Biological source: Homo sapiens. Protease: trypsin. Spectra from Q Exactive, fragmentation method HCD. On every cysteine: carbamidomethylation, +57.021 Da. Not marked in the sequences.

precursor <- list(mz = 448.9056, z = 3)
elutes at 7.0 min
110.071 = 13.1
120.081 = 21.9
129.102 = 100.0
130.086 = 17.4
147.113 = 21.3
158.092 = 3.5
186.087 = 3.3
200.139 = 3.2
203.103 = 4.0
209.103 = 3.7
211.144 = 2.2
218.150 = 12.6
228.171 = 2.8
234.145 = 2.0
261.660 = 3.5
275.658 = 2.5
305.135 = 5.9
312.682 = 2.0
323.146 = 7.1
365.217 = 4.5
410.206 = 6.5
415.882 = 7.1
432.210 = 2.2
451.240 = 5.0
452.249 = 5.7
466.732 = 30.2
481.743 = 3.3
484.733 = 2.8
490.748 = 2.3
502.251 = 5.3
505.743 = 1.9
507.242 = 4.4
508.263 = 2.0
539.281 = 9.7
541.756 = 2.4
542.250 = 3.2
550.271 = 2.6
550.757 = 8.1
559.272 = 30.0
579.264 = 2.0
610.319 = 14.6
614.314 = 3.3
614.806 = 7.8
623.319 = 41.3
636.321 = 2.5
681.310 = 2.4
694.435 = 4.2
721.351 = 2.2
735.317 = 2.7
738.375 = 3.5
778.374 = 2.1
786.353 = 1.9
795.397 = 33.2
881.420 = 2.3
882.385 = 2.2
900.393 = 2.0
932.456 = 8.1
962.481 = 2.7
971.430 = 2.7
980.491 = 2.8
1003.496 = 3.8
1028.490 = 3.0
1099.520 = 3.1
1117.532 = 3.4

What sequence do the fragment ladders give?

The 3+ precursor at m/z 448.9056 corresponds to a neutral mass of 1343.695 Da.

Beginning at water plus a proton (19.018), read the y ions from the C-terminus:
y1 147.113: +128.095 = K
y2 218.150: +71.037 = A
y3 365.217: +147.067 = F
y4 452.249: +87.032 = S
y5 539.281: +87.032 = S
y6 610.319: +71.038 = A
y7 738.375: +128.056 = Q
y8 795.397: +57.022 = G
y9 932.456: +137.059 = H
y10 1003.496: +71.040 = A
y11 1117.532: +114.036 = N
MH+ minus the last y ion: 227.17 = a gap that may be K + V (this step gives no order)

b-ion series, N-terminus onward, starting at 1.007 (a proton):
b2 228.171: +227.164 = a gap that may be K + V (this step gives no order)
b? 980.491: +752.320 = unidentified residues
Whole peptide (MH+, less water) minus the last b ion: 346.20 = unidentified residues

The steps fix {227.164}NAHGQASSFAK, where a mass stands for residues that they leave open.

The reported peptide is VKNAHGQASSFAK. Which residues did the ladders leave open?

The gap of 227.164 is VK, calculated 227.163.
Its calculated mass is 1343.695 Da, and the precursor gives 1343.695.

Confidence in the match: near certain
Fragment assignments: 110.071: Imm-H, 120.081: Imm-F, 129.102: y1-H2O, 130.086: y1-NH3, 147.113: y1, 158.092: int. NA-CO, 186.087: int. NA, 200.139: y2-H2O, 209.103: int. AH, 211.144: b2-NH3, 218.150: y2, 228.171: b2, 275.658: b5++, 323.146: int. NAH, 365.217: y3, 415.882: y12+++, 451.240: int. KNAH, 452.249: y4, 466.732: y9++, 481.743: b10-H2O++, 490.748: b10++, 502.251: y10++, 539.281: y5, 550.271: y11-H2O++, 550.757: y11-NH3++, 559.272: y11++, 610.319: y6, 614.314: y12-H2O++, 614.806: y12-NH3++, 623.319: y12++, 721.351: y7-NH3, 738.375: y7, 778.374: y8-NH3, 795.397: y8, 932.456: y9, 962.481: b10-H2O, 980.491: b10, 1003.496: y10, 1099.520: y11-H2O, 1117.532: y11